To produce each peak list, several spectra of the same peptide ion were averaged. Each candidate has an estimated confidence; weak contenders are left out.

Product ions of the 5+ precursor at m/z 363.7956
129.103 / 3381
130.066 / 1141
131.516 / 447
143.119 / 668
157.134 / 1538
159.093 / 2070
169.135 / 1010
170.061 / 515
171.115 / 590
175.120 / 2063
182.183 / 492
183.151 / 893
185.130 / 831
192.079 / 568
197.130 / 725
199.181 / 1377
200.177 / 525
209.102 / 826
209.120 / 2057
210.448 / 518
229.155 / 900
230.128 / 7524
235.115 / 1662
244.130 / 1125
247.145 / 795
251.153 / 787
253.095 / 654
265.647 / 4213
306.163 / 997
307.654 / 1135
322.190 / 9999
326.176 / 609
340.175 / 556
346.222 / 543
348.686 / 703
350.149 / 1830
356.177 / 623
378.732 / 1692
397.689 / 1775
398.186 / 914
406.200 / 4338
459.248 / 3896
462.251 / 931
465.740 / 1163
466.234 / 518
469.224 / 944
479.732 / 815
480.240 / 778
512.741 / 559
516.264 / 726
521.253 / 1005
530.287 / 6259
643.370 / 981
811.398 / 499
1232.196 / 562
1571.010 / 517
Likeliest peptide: KFWPHDFTLLAHFR - 0.99
Modified residues: none
Formula: C90H123N23O18
Calculated monoisotopic mass: 1813.9416 Da
Cleavages seen: 10 of 13
Protein's organism: Escherichia coli
Order not shown by the fragments: K1-W3, P4-H5
Peak labels:
129.103 / 3381 ?
130.066 / 1141 ?
131.516 / 447 ?
143.119 / 668 ?
157.134 / 1538 internal-LA-CO
159.093 / 2070 immonium W
169.135 / 1010 ?
170.061 / 515 ?
171.115 / 590 ?
175.120 / 2063 y1
182.183 / 492 ?
183.151 / 893 ?
185.130 / 831 internal-LA
192.079 / 568 ?
197.130 / 725 ?
199.181 / 1377 ?
200.177 / 525 ?
209.102 / 826 internal-AH
209.120 / 2057 ?
210.448 / 518 ?
229.155 / 900 ?
230.128 / 7524 y3++
235.115 / 1662 ?
244.130 / 1125 ?
247.145 / 795 ?
251.153 / 787 ?
253.095 / 654 internal-HD
265.647 / 4213 y4++
306.163 / 997 ?
307.654 / 1135 ?
322.190 / 9999 y2
326.176 / 609 ?
340.175 / 556 b5-NH3++
346.222 / 543 ?
348.686 / 703 b5++
350.149 / 1830 internal-PHD
356.177 / 623 internal-AHF
378.732 / 1692 y6++
397.689 / 1775 b6-NH3++
398.186 / 914 b6-NH3++ isotope
406.200 / 4338 b6++
459.248 / 3896 y3
462.251 / 931 b3
465.740 / 1163 ?
466.234 / 518 ?
469.224 / 944 ?
479.732 / 815 b7++
480.240 / 778 b7++ isotope
512.741 / 559 ?
516.264 / 726 ?
521.253 / 1005 b8-H2O++
530.287 / 6259 y4
643.370 / 981 y5
811.398 / 499 b6
1232.196 / 562 ?
1571.010 / 517 ?

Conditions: Taxon: Escherichia coli. Fragment ions were generated by HCD.